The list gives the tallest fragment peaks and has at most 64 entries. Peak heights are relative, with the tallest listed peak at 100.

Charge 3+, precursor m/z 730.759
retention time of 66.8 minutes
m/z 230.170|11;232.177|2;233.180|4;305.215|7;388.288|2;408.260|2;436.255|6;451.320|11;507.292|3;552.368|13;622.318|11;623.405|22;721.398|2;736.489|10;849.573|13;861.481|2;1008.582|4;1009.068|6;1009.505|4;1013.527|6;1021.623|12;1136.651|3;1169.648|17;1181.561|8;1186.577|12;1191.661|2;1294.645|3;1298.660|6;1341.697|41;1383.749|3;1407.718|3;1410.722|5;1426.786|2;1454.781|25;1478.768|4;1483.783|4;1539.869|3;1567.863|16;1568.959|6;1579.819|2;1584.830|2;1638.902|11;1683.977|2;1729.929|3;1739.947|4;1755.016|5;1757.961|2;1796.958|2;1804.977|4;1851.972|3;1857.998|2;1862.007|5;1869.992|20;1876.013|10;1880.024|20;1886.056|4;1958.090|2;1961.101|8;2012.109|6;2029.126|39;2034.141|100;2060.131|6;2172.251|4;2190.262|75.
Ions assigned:
- y1, 451.320
- y2, 552.368
- y3, 623.405
- y4, 736.489
- y5, 849.573
- y7, 1021.623
- y8, 1136.651
- y9, 1568.959
- y10, 1683.977
- y11, 1755.016
- b1, 436.255
- b2, 507.292
- b3, 622.318
- b5, 1169.648
- b7, 1341.697
- b8, 1454.781
- b9, 1567.863
- b10, 1638.902
- b11, 1739.947
- b11-H2O++, 861.481
- a1, 408.260
- a8, 1426.786
- a9, 1539.869
- prec, 2190.262
- cleaved tag, 305.215
Proposed peptide: [TMTpro]-MADK[TMTpro]DGDLIATK[TMTpro] (99%)
Calculated mass: 2189.2547 Da
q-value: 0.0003
Source protein: Calumenin (Calu, A6IEC6)
Position in protein: 162-173
Species: Rattus norvegicus
Neutral mass: 2189.255 Da
Order not shown by the fragments: G6-D7

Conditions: Organism of origin: Rattus norvegicus. The sample: material: hippocampus; time: young adult (8 weeks old at start); tmt mix: ethanol gavage and water gavage rats; fraction: 4. The proteins had been digested by trypsin. Data acquired on Q Exactive HF.